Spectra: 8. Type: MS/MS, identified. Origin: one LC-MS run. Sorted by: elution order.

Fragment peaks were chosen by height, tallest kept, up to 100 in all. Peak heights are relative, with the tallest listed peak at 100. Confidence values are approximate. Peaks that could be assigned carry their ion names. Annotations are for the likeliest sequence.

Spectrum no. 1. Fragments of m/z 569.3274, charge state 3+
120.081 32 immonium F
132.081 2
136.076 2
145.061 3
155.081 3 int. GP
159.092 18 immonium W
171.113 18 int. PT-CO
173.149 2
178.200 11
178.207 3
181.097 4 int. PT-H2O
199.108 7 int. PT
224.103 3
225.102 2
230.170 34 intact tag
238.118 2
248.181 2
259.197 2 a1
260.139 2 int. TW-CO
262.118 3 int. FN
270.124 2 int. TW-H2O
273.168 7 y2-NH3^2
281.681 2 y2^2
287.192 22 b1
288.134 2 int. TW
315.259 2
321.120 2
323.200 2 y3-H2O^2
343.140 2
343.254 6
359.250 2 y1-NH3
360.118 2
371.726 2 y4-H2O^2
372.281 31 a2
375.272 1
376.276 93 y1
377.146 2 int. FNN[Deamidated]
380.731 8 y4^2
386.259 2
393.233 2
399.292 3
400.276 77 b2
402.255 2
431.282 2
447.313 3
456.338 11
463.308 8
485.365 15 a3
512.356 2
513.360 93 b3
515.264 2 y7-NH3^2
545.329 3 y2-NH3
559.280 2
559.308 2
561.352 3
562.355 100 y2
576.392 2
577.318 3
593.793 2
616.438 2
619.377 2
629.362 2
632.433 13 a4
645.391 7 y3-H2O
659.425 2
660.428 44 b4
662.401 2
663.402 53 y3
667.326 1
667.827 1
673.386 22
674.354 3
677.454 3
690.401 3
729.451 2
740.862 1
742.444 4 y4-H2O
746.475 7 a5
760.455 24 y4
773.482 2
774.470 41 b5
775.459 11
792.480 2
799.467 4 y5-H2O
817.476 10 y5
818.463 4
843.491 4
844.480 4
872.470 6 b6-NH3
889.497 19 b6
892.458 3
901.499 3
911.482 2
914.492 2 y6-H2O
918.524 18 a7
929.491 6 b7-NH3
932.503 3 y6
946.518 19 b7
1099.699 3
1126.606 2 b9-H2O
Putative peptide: [TMT6plex]-GIIFNN[Deamidated]GPTWK[TMT6plex] (prob. 0.95)
Precursor error: -0.1 ppm
Intensity explained: 83%

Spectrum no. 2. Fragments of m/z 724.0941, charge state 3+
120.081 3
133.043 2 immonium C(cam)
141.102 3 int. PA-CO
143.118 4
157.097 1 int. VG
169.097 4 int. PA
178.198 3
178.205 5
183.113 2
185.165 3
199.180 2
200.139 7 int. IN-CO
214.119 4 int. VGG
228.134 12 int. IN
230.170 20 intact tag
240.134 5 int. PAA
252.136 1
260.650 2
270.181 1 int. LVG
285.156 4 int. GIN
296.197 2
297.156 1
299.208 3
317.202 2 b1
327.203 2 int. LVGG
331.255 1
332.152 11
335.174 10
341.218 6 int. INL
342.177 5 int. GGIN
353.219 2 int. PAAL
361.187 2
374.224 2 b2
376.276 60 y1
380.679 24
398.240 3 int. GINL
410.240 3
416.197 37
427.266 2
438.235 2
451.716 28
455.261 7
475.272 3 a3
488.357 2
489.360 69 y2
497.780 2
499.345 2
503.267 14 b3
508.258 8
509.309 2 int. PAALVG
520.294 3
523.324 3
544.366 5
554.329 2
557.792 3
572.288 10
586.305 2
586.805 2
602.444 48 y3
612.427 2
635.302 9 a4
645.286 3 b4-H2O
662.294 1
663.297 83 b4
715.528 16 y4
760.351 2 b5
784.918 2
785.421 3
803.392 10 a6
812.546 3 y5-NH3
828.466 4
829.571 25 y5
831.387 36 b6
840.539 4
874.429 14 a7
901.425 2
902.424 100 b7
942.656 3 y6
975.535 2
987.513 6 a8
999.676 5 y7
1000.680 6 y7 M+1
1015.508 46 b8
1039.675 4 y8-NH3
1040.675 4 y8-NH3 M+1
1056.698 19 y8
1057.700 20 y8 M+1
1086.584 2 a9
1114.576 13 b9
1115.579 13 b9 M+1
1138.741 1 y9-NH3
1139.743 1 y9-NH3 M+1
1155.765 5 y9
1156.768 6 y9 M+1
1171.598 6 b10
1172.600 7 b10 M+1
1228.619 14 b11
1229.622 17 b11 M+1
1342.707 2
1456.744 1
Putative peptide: [TMT6plex]-SGEC[Carbamidomethyl]PAALVGGINLLLK[TMT6plex] (prob. 0.99)
Precursor error: +0.4 ppm
Intensity explained: 78%

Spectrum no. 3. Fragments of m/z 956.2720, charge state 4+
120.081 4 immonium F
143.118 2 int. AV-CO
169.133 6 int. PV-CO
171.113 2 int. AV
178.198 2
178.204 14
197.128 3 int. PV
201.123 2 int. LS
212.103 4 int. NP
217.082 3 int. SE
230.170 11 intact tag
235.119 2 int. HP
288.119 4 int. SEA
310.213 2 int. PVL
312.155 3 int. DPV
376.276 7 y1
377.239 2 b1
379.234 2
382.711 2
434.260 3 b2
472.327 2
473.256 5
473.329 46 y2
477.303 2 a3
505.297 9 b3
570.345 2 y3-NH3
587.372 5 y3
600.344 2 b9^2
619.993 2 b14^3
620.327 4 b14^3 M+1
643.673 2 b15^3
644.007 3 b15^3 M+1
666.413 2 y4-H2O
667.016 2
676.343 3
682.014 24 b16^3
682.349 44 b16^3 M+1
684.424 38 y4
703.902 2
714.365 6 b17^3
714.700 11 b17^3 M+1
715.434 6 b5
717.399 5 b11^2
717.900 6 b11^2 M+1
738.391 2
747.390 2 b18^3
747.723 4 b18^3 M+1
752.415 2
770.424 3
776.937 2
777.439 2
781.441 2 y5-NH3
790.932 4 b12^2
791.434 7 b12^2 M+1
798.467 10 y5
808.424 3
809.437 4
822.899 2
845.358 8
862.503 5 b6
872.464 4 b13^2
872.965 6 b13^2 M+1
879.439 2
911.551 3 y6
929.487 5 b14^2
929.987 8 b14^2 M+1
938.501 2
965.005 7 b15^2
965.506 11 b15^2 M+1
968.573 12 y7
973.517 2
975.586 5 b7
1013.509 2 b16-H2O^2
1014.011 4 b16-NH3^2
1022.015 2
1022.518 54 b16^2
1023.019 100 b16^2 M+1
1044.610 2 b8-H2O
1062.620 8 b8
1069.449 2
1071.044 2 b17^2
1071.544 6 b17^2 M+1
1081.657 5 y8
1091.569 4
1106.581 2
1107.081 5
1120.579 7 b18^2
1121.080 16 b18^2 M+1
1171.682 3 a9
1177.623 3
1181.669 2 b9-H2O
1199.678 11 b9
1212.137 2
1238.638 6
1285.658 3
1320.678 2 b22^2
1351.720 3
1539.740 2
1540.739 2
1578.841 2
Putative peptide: [TMT6plex]-FGAPLFLSHPHFYNADPVLSEAVLGLNPNPK[TMT6plex] selected as M+2 (prob. 0.99)
Intensity explained: 85%

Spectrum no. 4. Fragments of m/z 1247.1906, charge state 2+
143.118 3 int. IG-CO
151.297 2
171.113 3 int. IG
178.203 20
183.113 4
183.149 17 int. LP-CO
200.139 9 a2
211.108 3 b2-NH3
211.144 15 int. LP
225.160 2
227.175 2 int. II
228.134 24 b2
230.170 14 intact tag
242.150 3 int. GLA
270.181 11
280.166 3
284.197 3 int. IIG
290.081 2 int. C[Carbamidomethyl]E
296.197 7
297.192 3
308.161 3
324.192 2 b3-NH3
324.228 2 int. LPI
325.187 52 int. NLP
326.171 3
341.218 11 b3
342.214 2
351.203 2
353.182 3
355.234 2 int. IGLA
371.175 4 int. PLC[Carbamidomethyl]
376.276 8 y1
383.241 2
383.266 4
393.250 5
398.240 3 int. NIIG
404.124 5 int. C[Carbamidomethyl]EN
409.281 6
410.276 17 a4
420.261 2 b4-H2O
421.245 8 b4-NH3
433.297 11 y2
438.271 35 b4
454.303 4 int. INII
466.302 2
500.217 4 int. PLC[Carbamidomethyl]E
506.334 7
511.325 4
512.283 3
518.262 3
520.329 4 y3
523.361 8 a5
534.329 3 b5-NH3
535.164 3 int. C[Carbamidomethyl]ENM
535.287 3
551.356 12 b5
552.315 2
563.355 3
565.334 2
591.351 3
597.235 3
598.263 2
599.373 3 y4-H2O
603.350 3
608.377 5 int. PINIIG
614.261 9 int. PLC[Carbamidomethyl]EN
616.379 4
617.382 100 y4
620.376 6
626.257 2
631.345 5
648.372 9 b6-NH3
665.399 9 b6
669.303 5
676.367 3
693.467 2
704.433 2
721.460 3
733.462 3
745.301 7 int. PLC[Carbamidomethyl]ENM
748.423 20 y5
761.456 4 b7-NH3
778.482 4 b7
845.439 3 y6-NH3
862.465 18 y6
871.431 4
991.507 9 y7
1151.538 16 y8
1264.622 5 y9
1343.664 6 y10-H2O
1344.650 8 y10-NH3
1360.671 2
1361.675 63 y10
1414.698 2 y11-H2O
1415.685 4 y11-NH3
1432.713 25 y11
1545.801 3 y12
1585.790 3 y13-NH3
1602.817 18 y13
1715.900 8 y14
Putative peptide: LNLPINIIGLAPLC[Carbamidomethyl]ENMPSGK[TMT6plex] (prob. 0.99)
Precursor error: -1.3 ppm
Intensity explained: 80%

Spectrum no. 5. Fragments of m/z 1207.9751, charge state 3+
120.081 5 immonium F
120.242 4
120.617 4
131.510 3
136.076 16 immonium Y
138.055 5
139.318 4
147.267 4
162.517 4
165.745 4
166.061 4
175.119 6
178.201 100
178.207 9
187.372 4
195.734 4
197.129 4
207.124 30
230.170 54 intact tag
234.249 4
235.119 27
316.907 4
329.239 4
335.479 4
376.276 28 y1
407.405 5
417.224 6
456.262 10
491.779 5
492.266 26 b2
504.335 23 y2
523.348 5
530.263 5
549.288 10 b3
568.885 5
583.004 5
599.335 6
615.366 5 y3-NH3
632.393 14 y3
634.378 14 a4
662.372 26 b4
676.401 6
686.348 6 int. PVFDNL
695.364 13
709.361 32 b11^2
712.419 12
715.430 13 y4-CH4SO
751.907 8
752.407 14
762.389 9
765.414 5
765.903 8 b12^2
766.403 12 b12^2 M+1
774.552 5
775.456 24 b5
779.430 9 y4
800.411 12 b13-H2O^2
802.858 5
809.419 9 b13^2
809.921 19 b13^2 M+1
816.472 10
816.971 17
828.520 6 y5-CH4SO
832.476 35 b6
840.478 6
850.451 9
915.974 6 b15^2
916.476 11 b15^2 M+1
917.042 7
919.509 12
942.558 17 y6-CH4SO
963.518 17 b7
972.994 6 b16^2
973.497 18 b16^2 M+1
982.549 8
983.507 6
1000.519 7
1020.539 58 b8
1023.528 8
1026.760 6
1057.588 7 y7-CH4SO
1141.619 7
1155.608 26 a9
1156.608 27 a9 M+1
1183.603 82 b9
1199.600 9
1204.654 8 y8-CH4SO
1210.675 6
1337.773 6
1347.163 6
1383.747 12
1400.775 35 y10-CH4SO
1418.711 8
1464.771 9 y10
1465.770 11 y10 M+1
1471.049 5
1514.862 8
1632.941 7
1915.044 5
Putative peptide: [TMT6plex]-FDGILGMGYPHISVNNVLPVFDNLM[Oxidation]QQK[TMT6plex] selected as M+1 (prob. 0.98)
Intensity explained: 58%

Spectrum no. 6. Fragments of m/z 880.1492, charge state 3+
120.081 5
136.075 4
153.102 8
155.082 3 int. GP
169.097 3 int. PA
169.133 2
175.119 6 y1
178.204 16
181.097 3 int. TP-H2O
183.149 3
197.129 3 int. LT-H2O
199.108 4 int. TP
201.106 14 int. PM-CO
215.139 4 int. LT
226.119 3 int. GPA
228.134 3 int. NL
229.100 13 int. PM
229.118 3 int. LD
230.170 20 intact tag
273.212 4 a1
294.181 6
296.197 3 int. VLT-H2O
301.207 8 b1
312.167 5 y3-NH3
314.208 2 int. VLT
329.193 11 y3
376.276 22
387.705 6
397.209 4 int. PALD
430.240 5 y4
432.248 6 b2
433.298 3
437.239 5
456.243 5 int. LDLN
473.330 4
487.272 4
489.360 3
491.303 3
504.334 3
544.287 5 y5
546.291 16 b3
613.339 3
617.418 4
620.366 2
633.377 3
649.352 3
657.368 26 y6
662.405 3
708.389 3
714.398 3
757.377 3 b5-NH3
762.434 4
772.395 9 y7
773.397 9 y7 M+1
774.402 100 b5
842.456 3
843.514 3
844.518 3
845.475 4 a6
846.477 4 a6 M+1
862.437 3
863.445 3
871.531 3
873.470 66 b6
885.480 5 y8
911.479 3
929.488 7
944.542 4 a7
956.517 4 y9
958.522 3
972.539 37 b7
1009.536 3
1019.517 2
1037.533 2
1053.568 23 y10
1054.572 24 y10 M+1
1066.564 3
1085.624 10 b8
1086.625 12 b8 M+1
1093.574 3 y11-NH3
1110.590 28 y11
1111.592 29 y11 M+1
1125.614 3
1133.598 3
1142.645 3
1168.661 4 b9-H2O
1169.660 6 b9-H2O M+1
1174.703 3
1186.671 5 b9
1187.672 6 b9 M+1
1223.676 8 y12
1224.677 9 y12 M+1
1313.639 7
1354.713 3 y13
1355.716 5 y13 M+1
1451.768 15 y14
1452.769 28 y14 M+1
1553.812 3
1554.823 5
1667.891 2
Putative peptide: [TMT6plex]-AMNLDVVLTPMLGPALDLNTPGR selected as M+1 (prob. 0.99)
Intensity explained: 77%

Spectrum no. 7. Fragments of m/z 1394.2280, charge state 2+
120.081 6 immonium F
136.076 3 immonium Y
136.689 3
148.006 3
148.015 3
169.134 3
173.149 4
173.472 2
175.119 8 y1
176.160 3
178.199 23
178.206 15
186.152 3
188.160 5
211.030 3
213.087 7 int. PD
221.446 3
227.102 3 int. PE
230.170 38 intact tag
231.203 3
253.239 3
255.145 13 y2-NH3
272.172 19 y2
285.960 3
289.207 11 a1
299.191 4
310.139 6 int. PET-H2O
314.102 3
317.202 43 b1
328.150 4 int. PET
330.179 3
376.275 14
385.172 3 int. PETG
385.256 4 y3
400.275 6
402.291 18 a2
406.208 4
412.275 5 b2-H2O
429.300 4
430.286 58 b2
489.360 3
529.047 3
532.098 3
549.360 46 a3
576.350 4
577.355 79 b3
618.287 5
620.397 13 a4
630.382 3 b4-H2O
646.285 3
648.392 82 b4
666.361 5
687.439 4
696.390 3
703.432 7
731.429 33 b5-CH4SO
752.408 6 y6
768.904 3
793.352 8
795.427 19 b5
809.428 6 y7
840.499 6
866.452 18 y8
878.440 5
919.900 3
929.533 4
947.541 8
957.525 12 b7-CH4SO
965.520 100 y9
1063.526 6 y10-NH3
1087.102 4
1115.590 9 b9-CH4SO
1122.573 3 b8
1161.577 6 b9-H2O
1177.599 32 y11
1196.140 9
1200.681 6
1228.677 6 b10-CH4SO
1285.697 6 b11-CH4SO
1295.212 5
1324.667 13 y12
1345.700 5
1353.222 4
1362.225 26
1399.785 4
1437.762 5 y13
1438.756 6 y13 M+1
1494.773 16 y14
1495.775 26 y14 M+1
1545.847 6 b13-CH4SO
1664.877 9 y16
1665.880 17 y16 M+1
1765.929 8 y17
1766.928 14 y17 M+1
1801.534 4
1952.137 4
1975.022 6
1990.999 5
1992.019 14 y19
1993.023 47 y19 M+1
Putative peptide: [TMT6plex]-SLFAM[Oxidation]PETGIGLFPDVGGGYFLPR selected as M+1 (prob. 0.99)
Intensity explained: 77%

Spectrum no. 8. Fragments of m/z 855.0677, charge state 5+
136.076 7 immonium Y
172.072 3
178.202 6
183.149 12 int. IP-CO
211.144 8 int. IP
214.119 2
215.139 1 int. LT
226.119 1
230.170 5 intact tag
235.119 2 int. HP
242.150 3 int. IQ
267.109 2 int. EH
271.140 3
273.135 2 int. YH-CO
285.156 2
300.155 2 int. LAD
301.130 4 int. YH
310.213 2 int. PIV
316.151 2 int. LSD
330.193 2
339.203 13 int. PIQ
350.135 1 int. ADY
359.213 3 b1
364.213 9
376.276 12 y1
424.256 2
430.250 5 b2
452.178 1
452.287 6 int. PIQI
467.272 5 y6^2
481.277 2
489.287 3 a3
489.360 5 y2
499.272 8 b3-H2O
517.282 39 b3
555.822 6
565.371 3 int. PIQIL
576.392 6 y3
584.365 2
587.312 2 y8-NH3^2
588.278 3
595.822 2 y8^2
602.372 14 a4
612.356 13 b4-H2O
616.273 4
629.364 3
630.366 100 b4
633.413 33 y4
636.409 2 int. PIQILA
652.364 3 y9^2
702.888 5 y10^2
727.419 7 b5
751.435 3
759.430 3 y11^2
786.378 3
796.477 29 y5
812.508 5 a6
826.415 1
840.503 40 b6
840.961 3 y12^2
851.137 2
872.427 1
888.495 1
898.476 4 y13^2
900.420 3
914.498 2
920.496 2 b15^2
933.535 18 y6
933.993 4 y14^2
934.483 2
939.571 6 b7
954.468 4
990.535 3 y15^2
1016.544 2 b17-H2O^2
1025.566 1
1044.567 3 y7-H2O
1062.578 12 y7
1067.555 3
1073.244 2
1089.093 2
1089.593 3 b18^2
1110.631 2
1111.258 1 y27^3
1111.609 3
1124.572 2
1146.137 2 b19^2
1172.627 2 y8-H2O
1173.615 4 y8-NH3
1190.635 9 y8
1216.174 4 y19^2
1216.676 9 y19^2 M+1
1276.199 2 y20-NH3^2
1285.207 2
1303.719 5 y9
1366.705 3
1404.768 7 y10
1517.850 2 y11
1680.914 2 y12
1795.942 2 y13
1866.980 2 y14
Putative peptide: [TMT6plex]-EASIPIVN[Deamidated]GLSDLYHPIQILADYLTLQEHYGSLK[TMT6plex] selected as M+1 (prob. 0.90)
Intensity explained: 85%

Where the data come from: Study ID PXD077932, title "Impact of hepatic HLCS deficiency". The biological source of the sample is Mus musculus. Recorded for this sample: run type: fraction series; material: liver; genotype: Hlcs floxed; time: 24 h fasted; tmt mix: eGFP-injected control and iCre-injected Hlcs liver knockout; fraction: 12. Digestion was done with trypsin. Spectra from Orbitrap Fusion Lumos, fragmentation method HCD.